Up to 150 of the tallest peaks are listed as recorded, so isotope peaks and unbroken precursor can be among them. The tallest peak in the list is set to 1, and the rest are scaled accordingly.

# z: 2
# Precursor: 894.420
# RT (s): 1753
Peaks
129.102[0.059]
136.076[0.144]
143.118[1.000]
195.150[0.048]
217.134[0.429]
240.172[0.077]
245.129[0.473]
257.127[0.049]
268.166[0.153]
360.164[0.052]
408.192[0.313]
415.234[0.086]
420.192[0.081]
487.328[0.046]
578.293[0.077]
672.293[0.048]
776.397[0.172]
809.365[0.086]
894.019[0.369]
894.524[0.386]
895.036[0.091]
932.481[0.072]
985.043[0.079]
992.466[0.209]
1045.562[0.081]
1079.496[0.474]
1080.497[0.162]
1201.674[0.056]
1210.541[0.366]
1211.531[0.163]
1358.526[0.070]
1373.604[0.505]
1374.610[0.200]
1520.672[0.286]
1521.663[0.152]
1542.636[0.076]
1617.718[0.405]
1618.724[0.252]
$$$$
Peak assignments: y4 at 487.328, y6 at 776.397, y8 at 992.466, y9 at 1079.496, y10 at 1210.541, y11 at 1373.604, y12 at 1520.672, y13 at 1617.718, y13++ at 809.365, b2 at 268.166, b3 at 415.234, b4 at 578.293, y1-H2O at 129.102, a1 at 143.118, a2 at 240.172, int. PF-CO at 217.134, int. PF at 245.129, int. PFY at 408.192, immonium Y at 136.076, y9 iso1 at 1080.497, y11 iso1 at 1374.610, y12 iso1 at 1521.663, y13 iso1 at 1618.724
Peptide: (cam)-IPFYMSTDC(cam)ENLLK
Confidence: probable
Modifications: carbamidomethylation on the N-terminus and carbamidomethylation on C9
Formula: C79H122N18O25S2
Monoisotopic mass: 1786.8270 Da
Intensity explained: 78%
Precursor neutral mass: 1786.825 Da
Order not shown by the fragments: T7-D8, C9-E10, N11-K14

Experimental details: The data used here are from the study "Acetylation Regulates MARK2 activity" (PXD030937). The sample under study is from Homo sapiens. Recorded for this sample: strain: 293A; material: immunopurified MARK2 gel band from transfected cells; genotype: MARK2-K82R (kinase inactive) overexpression. The peptides come from proteins digested with trypsin. The fragmentation method was HCD, and the measurements were made on Q Exactive HF.